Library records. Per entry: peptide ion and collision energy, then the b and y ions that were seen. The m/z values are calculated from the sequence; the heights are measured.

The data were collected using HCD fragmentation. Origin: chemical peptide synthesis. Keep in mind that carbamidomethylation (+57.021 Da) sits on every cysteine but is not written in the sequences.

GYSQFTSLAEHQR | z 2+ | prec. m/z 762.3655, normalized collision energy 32
peak 941.480 / 100 <y8>
peak 1088.548 / 72 <y9>
peak 840.432 / 68 <y7>
peak 640.316 / 59 <y5>
peak 221.092 / 37 <b2>
peak 753.400 / 32 <y6>
peak 440.236 / 31 <y3>
peak 569.279 / 26 <y4>
peak 303.178 / 17 <y2>
peak 652.323 / 15 <y11^2>
peak 175.119 / 13 <y1>
peak 308.124 / 12 <b3>
peak 1303.639 / 12 <y11>
peak 1216.607 / 10 <y10>
peak 544.778 / 7 <y9^2>
peak 583.251 / 6 <b5>
peak 436.183 / 4 <b4>
peak 608.807 / 4 <y10^2>
peak 471.244 / 3 <y8^2>
peak 420.720 / 2 <y7^2>
peak 377.204 / 1 <y6^2>
peak 1221.553 / 1 <b11>
peak 733.855 / 1 <y12^2>
peak 955.452 / 1 <b9>
peak 1349.612 / 1 <b12>

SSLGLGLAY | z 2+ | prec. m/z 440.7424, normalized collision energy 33
peak 182.081 / 100 <y1>
peak 253.118 / 18 <y2>
peak 699.404 / 13 <b8>
peak 458.261 / 9 <b5>
peak 628.366 / 2 <b7>
peak 175.071 / 1 <b2>

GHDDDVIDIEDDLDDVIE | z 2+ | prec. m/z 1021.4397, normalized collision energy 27
peak 261.145 / 100 <y2>
peak 841.837 / 95 <b15^2>
peak 980.432 / 80 <b9>
peak 891.371 / 62 <b16^2>
peak 752.321 / 62 <b7>
peak 867.348 / 44 <b8>
peak 639.237 / 35 <b6>
peak 1109.475 / 33 <b10>
peak 1781.735 / 32 <b16>
peak 784.323 / 21 <b14^2>
peak 148.060 / 18 <y1>
peak 1682.666 / 16 <b15>
peak 1339.528 / 16 <b12>
peak 1452.613 / 15 <b13>
peak 670.268 / 14 <b12^2>
peak 726.810 / 11 <b13^2>
peak 1062.447 / 9 <y9>
peak 540.168 / 9 <b5>
peak 1224.501 / 8 <b11>
peak 1567.639 / 7 <b14>
peak 360.213 / 4 <y3>

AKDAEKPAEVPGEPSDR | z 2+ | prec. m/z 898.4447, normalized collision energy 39
peak 1153.548 / 100 <y11>
peak 757.348 / 42 <y7>
peak 474.231 / 38 <y4>
peak 175.119 / 31 <y1>
peak 856.416 / 22 <y8>
peak 315.166 / 13 <b3>
peak 1281.643 / 12 <y12>
peak 200.139 / 8 <b2>
peak 515.246 / 8 <b5>
peak 386.203 / 7 <b4>
peak 1056.496 / 7 <y10>
peak 985.458 / 5 <y9>
peak 643.341 / 5 <b6>
peak 1410.686 / 4 <y13>
peak 660.295 / 3 <y6>
peak 1481.723 / 3 <y14>
peak 641.325 / 2 <y12^2>
peak 940.473 / 2 <b9>

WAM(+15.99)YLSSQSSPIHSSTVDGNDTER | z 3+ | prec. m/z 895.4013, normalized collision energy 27
peak 1002.449 / 100 <y19^2>
peak 1058.991 / 48 <y20^2>
peak 1140.522 / 46 <y21^2>
peak 890.404 / 37 <b16^2>
peak 958.933 / 28 <y18^2>
peak 405.159 / 27 <b3>
peak 1214.040 / 24 <y22^2>
peak 764.355 / 21 <y14^2>
peak 691.301 / 19 <y6>
peak 1249.559 / 18 <y23^2>
peak 851.387 / 17 <y16^2>
peak 1180.508 / 16 <y11>
peak 659.287 / 16 <y12^2>
peak 258.124 / 16 <b2>
peak 807.871 / 15 <y15^2>
peak 681.307 / 12 <b5>
peak 806.328 / 12 <y7>
peak 1093.476 / 11 <y10>
peak 568.222 / 10 <b4>
peak 1317.567 / 8 <y12>
peak 1006.444 / 6 <y9>
peak 175.119 / 5 <y1>
peak 915.417 / 5 <y17^2>
peak 1527.703 / 5 <y14>
peak 752.848 / 4 <b13^2>
peak 405.209 / 4 <y3>
peak 905.396 / 4 <y8>
peak 1614.735 / 3 <y15>
peak 855.371 / 3 <b7>
peak 520.236 / 2 <y4>

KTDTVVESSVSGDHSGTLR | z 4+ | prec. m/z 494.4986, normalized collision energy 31
peak 465.225 / 100 <y9^2>
peak 545.293 / 68 <b5>
peak 601.792 / 62 <y12^2>
peak 514.760 / 41 <y10^2>
peak 666.313 / 39 <y13^2>
peak 558.276 / 34 <y11^2>
peak 644.361 / 30 <b6>
peak 929.444 / 29 <y9>
peak 421.709 / 17 <y8^2>
peak 842.411 / 17 <y8>
peak 670.363 / 15 <y6>
peak 533.304 / 15 <y5>
peak 446.225 / 12 <b4>
peak 175.119 / 11 <y1>
peak 773.404 / 10 <b7>
peak 335.685 / 9 <y6^2>
peak 785.390 / 6 <y7>
peak 173.092 / 6 <b3^2>
peak 715.847 / 6 <y14^2>
peak 393.199 / 4 <y7^2>
peak 345.177 / 4 <b3>
peak 322.684 / 4 <b6^2>

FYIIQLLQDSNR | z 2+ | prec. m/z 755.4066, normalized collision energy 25
peak 311.139 / 100 <b2>
peak 973.506 / 91 <y8>
peak 424.223 / 80 <b3>
peak 1086.590 / 71 <y9>
peak 732.363 / 71 <y6>
peak 845.448 / 66 <y7>
peak 619.279 / 52 <y5>
peak 1199.674 / 33 <y10>
peak 491.221 / 28 <y4>
peak 778.450 / 25 <b6>
peak 665.366 / 21 <b5>
peak 537.307 / 21 <b4>
peak 376.194 / 12 <y3>
peak 891.534 / 11 <b7>
peak 600.341 / 10 <y10^2>
peak 543.799 / 10 <y9^2>
peak 487.257 / 7 <y8^2>
peak 289.162 / 5 <y2>
peak 681.872 / 4 <y11^2>
peak 1019.592 / 4 <b8>
peak 175.119 / 3 <y1>
peak 1362.738 / 1 <y11>
peak 1134.619 / 1 <b9>

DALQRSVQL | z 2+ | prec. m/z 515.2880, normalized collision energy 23
peak 770.416 / 100 <b7>
peak 730.421 / 48 <y6>
peak 449.741 / 47 <b8^2>
peak 260.160 / 35 <y2>
peak 898.474 / 33 <b8>
peak 187.071 / 25 <b2>
peak 422.256 / 23 <y7^2>
peak 132.102 / 18 <y1>
peak 300.155 / 18 <b3>
peak 843.505 / 17 <y7>
peak 602.362 / 16 <y5>
peak 671.347 / 11 <b6>
peak 584.315 / 10 <b5>
peak 385.711 / 8 <b7^2>
peak 336.177 / 4 <b6^2>
peak 428.214 / 3 <b4>
peak 359.229 / 2 <y3>

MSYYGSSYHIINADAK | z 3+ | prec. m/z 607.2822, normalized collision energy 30
peak 719.852 / 100 <y13^2>
peak 638.320 / 91 <y12^2>
peak 844.899 / 65 <y15^2>
peak 218.150 / 62 <y2>
peak 801.383 / 47 <y14^2>
peak 631.341 / 34 <y6>
peak 881.484 / 32 <y8>
peak 744.425 / 28 <y7>
peak 219.080 / 27 <b2>
peak 518.257 / 23 <y5>
peak 1275.633 / 19 <y12>
peak 147.113 / 18 <y1>
peak 609.809 / 15 <y11^2>
peak 566.293 / 11 <y10^2>
peak 1044.547 / 11 <y9>
peak 441.246 / 11 <y8^2>
peak 1131.579 / 9 <y10>
peak 382.143 / 9 <b3>
peak 404.214 / 9 <y4>
peak 1218.611 / 8 <y11>
peak 1438.696 / 7 <y13>
peak 333.177 / 7 <y3>
peak 522.777 / 2 <y9^2>

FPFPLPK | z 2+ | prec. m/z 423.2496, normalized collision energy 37
peak 244.166 / 100 <y2>
peak 245.128 / 42 <b2>
peak 454.302 / 34 <y4>
peak 601.371 / 14 <y5>
peak 147.113 / 9 <y1>
peak 698.424 / 6 <y6>
peak 357.250 / 6 <y3>
peak 349.715 / 4 <y6^2>
peak 227.655 / 2 <y4^2>
peak 392.197 / 2 <b3>
peak 489.250 / 2 <b4>

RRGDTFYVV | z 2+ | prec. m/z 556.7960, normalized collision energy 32
peak 448.722 / 100 <b7^2>
peak 498.257 / 46 <b8^2>
peak 243.133 / 38 <b4^2>
peak 367.191 / 24 <b6^2>
peak 896.437 / 18 <b7>
peak 217.155 / 15 <y2>
peak 485.258 / 11 <b4>
peak 733.374 / 8 <b6>
peak 118.086 / 8 <y1>
peak 313.210 / 8 <b2>
peak 293.656 / 6 <b5^2>
peak 995.506 / 2 <b8>
peak 380.218 / 2 <y3>
peak 628.334 / 2 <y5>

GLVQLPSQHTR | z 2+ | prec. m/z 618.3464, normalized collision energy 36
peak 725.369 / 100 <y6>
peak 838.453 / 25 <y7>
peak 966.512 / 19 <y8>
peak 171.113 / 12 <b2>
peak 270.181 / 10 <b3>
peak 363.188 / 8 <y6^2>
peak 175.119 / 6 <y1>
peak 628.316 / 6 <y5>
peak 398.240 / 4 <b4>
peak 413.226 / 4 <y3>
peak 1065.580 / 3 <y9>
peak 276.167 / 3 <y2>
peak 541.284 / 2 <y4>
peak 419.730 / 2 <y7^2>
peak 511.324 / 1 <b5>
peak 531.291 / 1 <b10^2>
peak 314.662 / 1 <y5^2>